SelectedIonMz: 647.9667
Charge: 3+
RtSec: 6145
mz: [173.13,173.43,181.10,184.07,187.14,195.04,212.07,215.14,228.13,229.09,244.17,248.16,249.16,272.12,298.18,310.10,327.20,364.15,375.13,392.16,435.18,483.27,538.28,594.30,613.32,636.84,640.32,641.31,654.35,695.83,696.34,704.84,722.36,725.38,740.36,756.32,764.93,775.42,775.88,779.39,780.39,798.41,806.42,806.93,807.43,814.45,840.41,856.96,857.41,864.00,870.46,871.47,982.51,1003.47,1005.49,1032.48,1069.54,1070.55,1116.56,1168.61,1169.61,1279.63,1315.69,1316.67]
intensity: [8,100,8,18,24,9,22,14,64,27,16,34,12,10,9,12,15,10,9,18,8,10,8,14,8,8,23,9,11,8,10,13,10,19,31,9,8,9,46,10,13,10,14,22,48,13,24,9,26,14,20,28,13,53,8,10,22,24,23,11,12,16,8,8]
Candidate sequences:
  NNYAAEYIYN(+0.98)AYKDTK (confident)
Mods: deamidation on N10; Molecular formula: C88H124N20O30; Precursor error: -0.5 ppm; Matched intensity: 38%; Cleavages seen: 11 of 15; Neutral mass: 1940.878 Da; Order taken from the database: Y12-D14, T15-K16
Fragment annotation:
- 212.07: b2-NH3
- 229.09: b2
- 248.16: y2
- 272.12: internal-AAE
- 364.15: internal-AEY
- 375.13: b3-NH3
- 392.16: b3
- 435.18: internal-YAAE
- 640.32: y10^2+
- 654.35: y5
- 695.83: y11-H2O^2+
- 696.34: y11-H2O^2+ isotope
- 704.84: y11^2+
- 725.38: y6
- 740.36: y12^2+
- 775.88: y13^2+
- 840.41: y7
- 857.41: y14^2+
- 1003.47: y8
- 1116.56: y9
- 1279.63: y10

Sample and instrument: Experimental condition: material: cell lysate; treatment: vehicle (DMSO); time: 4 h. Digest: trypsin. Measurements were performed with Orbitrap Fusion as the instrument.